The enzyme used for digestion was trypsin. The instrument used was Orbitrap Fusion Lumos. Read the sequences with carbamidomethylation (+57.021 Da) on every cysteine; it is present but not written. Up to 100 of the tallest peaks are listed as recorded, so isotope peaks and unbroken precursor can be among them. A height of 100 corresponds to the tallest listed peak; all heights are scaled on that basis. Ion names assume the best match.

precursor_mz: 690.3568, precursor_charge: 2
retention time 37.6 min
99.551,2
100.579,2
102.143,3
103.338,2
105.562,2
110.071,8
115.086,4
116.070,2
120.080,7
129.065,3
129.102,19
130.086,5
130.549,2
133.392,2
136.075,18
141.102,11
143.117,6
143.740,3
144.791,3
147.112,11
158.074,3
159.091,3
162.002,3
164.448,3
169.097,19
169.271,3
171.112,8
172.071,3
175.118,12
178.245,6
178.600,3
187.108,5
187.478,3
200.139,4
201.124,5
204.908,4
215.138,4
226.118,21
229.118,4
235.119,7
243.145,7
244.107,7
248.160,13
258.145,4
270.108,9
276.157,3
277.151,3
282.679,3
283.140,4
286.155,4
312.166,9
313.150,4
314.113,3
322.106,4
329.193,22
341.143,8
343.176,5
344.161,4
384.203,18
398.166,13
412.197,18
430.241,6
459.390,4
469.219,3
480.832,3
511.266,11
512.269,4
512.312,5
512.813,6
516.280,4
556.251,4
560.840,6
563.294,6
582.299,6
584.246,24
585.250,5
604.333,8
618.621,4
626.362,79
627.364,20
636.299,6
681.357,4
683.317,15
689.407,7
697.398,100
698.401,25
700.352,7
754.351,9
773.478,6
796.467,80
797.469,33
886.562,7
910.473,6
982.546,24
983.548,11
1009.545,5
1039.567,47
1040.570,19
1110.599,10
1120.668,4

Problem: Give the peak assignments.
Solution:
- 129.065: internal AG
- 141.102: internal PA-28
- 143.117: internal VA-28
- 159.091: immonium W
- 169.097: internal PA
- 171.112: internal VA
- 175.118: y1
- 201.124: internal VT
- 226.118: internal PAG
- 244.107: internal GW
- 270.108: b3
- 286.155: internal WV
- 312.166: y3-17
- 313.150: a4
- 329.193: y3
- 341.143: b4
- 343.176: internal GWV
- 398.166: b5
- 412.197: internal PAGW
- 430.241: y4
- 511.266: internal PAGWV
- 512.269: internal PAGWV 13C
- 556.251: a6
- 582.299: internal PAGWVA
- 584.246: b6
- 585.250: b6 13C
- 604.333: y12(2+)
- 626.362: y6
- 627.364: y6 13C
- 681.357: precursor-18(2+)
- 683.317: b7
- 697.398: y7
- 698.401: y7 13C
- 754.351: b8
- 796.467: y8
- 797.469: y8 13C
- 982.546: y9
- 983.548: y9 13C
- 1039.567: y10
- 1040.570: y10 13C
- 1110.599: y11

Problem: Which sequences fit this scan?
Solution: GDPAGWVAPVTPGR, 0.99